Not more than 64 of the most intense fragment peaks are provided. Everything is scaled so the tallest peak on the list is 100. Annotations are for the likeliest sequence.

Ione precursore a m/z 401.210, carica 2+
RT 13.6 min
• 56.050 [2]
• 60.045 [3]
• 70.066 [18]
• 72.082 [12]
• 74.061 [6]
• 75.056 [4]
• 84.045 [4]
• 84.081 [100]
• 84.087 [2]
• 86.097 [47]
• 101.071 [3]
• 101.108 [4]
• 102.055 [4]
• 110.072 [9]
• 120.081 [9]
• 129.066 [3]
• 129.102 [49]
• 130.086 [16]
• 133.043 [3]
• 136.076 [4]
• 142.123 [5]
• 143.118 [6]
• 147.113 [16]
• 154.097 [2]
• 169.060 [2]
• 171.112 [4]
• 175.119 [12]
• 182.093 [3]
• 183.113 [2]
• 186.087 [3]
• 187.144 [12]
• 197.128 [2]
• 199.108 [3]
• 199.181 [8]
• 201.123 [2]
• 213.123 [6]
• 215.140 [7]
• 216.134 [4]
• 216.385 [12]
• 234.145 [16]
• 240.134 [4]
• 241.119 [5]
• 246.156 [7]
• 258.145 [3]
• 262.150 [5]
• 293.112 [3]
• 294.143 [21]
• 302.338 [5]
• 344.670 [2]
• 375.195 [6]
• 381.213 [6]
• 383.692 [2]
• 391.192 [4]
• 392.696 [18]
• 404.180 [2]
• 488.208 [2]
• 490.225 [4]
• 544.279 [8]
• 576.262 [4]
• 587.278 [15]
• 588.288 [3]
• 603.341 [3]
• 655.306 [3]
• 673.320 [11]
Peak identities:
70.066	immonium P
74.061	immonium T
84.045	immonium E-18
86.097	immonium L/I
102.055	immonium E
175.119	y1
187.144	a2
197.128	b2-18
215.140	b2
246.156	y2
294.143	y5(2+)
344.670	y6(2+)
375.195	y3
392.696	precursor-17(2+)
490.225	y4
587.278	y5
Possible sequences:
  ITPDEAR [secure, 99%]
Modifications: none; Chemical formula: C33H56N10O13; Explained intensity: 32%; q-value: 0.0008; Source protein: LSU ribosomal protein L5P/L11 (QR46_1042, A0A132NXX4); Protein positions: 154-160; Organism: Giardia duodenalis; Residues whose order the peaks leave open: none

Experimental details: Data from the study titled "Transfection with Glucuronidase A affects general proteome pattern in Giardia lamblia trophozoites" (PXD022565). Sample species: Giardia duodenalis assemblage B. Experimental condition: strain: WBC6; material: trophozoites; genotype: wild type (untransfected); medium: modified TYI-S-33. Enzyme: trypsin. Instrument: Q Exactive HF (fragmentation by HCD).